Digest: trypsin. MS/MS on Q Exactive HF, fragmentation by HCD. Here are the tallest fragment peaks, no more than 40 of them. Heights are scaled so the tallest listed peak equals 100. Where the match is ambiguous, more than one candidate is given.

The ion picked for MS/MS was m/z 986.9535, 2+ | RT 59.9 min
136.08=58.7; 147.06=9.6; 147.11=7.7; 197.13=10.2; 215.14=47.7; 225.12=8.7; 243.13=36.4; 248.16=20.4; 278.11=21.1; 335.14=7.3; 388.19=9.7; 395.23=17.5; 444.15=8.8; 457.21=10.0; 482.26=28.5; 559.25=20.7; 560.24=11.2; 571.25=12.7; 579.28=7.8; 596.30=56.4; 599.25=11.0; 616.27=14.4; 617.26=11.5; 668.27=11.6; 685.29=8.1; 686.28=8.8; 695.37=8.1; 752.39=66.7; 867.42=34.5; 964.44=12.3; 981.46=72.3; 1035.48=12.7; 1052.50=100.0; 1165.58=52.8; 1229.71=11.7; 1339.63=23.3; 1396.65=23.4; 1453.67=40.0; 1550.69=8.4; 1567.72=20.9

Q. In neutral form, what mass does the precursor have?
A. 1971.892 Da, obtained as 2 × (m/z − 1.00728).

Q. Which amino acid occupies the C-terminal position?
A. Lysine (K)

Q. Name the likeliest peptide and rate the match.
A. ELYNGGC[+71.0371]LANDGVNSFTK
ID confidence: 0.90
Alternatives: none close

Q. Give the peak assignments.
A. 136.08 immonium Y; 147.11 y1; 215.14 a2; 225.12 b2-H2O; 243.13 b2; 248.16 y2; 278.11 int YN; 335.14 int YNG; 388.19 b3-H2O; 395.23 y3; 482.26 y4; 559.25 b5-H2O; 579.28 y5-NH3; 596.30 y5; 616.27 b6-H2O; 617.26 b6-NH3; 695.37 y6; 752.39 y7; 867.42 y8; 964.44 y9-NH3; 981.46 y9; 1035.48 y10-NH3; 1052.50 y10; 1165.58 y11; 1339.63 y12; 1396.65 y13; 1453.67 y14; 1550.69 y15-NH3; 1567.72 y15

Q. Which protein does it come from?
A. Uncharacterized protein (PBR_0434, D8DUF4), residues 65 to 82.